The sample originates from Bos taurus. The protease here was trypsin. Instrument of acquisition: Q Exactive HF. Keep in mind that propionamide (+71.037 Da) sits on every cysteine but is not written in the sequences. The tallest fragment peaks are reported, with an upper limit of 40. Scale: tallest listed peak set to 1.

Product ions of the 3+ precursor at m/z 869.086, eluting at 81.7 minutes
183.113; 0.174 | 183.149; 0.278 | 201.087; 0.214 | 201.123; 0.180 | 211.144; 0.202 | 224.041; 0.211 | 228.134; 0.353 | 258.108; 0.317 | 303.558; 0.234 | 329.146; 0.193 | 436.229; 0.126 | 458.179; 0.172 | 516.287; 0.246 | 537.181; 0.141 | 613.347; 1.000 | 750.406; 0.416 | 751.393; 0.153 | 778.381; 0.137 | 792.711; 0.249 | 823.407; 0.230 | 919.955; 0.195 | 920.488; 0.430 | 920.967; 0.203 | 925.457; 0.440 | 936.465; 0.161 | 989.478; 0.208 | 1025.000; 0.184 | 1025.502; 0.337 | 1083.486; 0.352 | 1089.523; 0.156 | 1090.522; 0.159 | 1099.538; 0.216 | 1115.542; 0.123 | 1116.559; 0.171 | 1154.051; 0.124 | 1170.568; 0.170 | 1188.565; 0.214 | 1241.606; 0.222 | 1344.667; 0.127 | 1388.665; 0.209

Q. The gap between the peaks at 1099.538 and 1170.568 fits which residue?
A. A difference of 71.030 is observed; it matches alanine (A), residue mass 71.037.

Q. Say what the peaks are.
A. 516.29 y4, 613.35 y5, 750.41 y6, 936.47 y8, 1099.54 y9, 1170.57 y10, 1241.61 y11, 1388.67 y12, 751.39 y13^2, 823.41 y15^2, 925.46 y17^2, 989.48 y18^2, 1025.00 y19^2, 1089.52 y20^2, 201.09 int. AE, 258.11 int. AEG, 329.15 int. EAQ, 1025.50 y19^2 M+1

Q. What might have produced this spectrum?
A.
- VAEGAEAQGFSGLFAAYADHPPPFR: almost certain